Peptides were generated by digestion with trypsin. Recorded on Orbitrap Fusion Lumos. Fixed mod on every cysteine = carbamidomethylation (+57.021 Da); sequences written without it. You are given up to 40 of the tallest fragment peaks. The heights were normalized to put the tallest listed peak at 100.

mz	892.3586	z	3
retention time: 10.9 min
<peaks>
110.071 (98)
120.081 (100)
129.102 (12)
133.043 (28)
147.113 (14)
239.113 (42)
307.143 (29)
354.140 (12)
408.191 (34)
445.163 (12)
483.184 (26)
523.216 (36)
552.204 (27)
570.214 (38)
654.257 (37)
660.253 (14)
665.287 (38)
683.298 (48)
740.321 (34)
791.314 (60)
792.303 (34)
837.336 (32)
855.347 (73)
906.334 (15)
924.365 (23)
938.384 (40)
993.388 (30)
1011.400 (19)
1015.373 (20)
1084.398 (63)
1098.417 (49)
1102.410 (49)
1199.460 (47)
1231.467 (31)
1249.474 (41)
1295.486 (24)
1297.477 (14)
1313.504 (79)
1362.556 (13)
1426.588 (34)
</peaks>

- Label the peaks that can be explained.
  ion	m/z
y1	147.113
y2	307.143
y3	408.191
y4	523.216
y5	654.257
y6	791.314
y7	938.384
y8	1098.417
y9	1199.460
y10	1313.504
y11	1426.588
b2	239.113
b3	354.140
b4	483.184
b5	570.214
b6	683.298
b7	740.321
b8	855.347
b9	1015.373
b10	1102.410
b11	1249.474
b12	1362.556
b17²⁺	1011.400
y1-H2O	129.102
y10-H2O	1295.486
b5-H2O	552.204
b6-H2O	665.287
b8-H2O	837.336
b10-H2O	1084.398
b11-H2O	1231.467
internal-CFH	445.163
imm. H	110.071
imm. F	120.081
imm. C(cam)	133.043

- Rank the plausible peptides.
  HTDESLGDCSFLNTCFHMDTCK - 0.99

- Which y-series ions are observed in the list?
  y1, y2, y3, y4, y5, y6, y7, y8, y9, y10 and y11.

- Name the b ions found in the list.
  b2, b3, b4, b5, b6, b7, b8, b9, b10, b11, b12 and b17.

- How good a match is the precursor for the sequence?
  That is an error of -0.6 ppm, since the calculated m/z is 892.3592.